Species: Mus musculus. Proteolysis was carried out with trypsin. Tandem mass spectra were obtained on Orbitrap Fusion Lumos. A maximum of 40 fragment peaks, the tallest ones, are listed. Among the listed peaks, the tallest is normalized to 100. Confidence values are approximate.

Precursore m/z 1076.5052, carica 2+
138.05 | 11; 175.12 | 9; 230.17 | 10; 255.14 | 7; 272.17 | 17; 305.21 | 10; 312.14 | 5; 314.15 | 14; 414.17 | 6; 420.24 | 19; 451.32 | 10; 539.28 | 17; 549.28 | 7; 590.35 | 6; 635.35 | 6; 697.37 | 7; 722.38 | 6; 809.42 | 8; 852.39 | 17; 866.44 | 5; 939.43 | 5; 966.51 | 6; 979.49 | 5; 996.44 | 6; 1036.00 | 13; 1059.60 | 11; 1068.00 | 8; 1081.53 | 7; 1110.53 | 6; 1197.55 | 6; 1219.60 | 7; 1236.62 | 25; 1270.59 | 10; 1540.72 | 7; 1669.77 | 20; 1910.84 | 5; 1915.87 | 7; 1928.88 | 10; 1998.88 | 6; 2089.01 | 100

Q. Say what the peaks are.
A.
y1 +R: 175.12
y2 +P: 272.17
y5 +YSI: 635.35
y6 +S: 722.38
y7 +S: 809.42
b1 +(tmtpro)-D: 420.24
b2 +E: 549.28
b5 +STD: 852.39
b6 +S: 939.43
b7 +G: 996.44
y2-NH3: 255.14
y9-CH4SO: 979.49
y12-CH4SO: 1236.62
parent-NH3++: 1068.00
whole tag: 305.21

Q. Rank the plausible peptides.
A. (tmtpro)-DESTDSGLSM(ox)SSYSIPR, confident

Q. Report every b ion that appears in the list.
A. b1, b2, b5, b6 and b7.

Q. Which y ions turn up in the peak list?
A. y1, y2, y5, y6 and y7.